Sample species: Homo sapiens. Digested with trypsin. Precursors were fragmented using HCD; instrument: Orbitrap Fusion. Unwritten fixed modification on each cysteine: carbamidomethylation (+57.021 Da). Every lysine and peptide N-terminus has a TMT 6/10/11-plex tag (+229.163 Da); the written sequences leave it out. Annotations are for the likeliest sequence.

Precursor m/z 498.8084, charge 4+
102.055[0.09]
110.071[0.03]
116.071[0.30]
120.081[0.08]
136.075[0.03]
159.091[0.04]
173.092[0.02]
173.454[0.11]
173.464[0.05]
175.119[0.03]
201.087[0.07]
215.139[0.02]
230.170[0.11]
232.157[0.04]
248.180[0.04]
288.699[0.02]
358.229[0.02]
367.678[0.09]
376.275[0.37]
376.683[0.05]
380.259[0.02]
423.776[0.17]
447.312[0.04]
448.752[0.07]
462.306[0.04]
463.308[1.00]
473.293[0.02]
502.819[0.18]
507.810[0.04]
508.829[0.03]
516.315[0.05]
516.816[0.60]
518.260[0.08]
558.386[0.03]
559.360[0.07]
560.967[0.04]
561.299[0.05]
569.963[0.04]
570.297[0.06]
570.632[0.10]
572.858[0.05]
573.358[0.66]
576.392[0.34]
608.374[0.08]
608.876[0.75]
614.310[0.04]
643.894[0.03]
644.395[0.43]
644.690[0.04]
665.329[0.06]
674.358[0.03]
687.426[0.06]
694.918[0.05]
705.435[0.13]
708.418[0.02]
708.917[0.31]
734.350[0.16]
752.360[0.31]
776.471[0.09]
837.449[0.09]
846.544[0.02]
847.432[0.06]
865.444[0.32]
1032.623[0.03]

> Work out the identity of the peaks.
376.275 -> y1+ +K; 463.308 -> y2+ +S; 232.157 -> y2++; 576.392 -> y3+ +L; 288.699 -> y3++; 705.435 -> y4+ +E; 776.471 -> y5+ +A; 380.259 -> b3++ +KTA; 846.544 -> b4+ +S; 423.776 -> b4++; 1032.623 -> b5+ +W; 516.816 -> b5++; 573.358 -> b6++ +L; 608.876 -> b7++ +A; 644.395 -> b8++ +A; 708.917 -> b9++ +E; 558.386 -> y3-H2O+; 559.360 -> y3-NH3+; 687.426 -> y4-H2O+; 507.810 -> b5-H2O++; 173.092 -> internal-TA; 201.087 -> internal-AE; 102.055 -> immonium E; 159.091 -> immonium W; 230.170 -> intact tag

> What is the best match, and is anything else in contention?
KTASWLAAELSK
Confidence: near certain
Next best: -

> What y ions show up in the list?
y1, y2, y3, y4 and y5.

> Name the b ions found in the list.
b3, b4, b5, b6, b7, b8 and b9.